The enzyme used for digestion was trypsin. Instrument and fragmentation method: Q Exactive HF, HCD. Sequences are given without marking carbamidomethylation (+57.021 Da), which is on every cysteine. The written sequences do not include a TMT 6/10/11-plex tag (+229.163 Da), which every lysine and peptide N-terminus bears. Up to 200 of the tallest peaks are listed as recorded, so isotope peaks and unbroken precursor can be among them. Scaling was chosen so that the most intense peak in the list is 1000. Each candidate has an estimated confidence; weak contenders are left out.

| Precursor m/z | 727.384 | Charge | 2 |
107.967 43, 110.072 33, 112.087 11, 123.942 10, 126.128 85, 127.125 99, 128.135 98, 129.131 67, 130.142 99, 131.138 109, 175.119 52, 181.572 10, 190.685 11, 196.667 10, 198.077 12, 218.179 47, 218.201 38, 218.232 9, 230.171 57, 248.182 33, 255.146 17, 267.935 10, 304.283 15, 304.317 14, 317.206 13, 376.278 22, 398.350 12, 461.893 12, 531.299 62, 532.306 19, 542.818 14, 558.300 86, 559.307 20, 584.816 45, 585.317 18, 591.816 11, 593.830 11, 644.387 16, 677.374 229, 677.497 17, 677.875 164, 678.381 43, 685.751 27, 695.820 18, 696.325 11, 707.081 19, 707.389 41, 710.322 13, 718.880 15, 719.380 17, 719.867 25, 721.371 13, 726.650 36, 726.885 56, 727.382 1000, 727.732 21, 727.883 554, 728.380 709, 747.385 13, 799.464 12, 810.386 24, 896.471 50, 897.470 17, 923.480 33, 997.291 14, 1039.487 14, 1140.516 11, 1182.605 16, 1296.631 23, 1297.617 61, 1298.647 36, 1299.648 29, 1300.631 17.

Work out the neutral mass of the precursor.
Subtract 1.00728 from the m/z and multiply the result by 2: 1452.753 Da.

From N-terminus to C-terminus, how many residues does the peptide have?
Residue count: 11.

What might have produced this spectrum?
SVDIHDSAQPR (prob. 99%)

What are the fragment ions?
| m/z | ion |
|---|---|
| 727.38 | prec++ |
| 728.38 | prec++ 13C2 |
| 727.88 | prec++ 13C |
| 131.14 | tag reporter |
| 127.13 | tag reporter |
| 130.14 | tag reporter |
| 128.14 | tag reporter |
| 558.30 | y(5) |
| 126.13 | tag reporter |
| 129.13 | tag reporter |
| 531.30 | b(3) |
| 230.17 | whole tag |
| 175.12 | y(1) |
| 896.47 | b(6) |
| 110.07 | imm(H) |
| 923.48 | y(8) |
| 810.39 | y(7) |
| 559.31 | y(5) 13C |
| 532.31 | b(3) 13C |
| 719.38 | prec-NH3++ 13C |
| 255.15 | y(2)-NH3 |
| 897.47 | b(6) 13C |
| 1182.61 | b(9) |
| 644.39 | b(4) |
| 718.88 | prec-NH3++ |
| 317.21 | b(1) |
| 112.09 | imm(R-NH3) |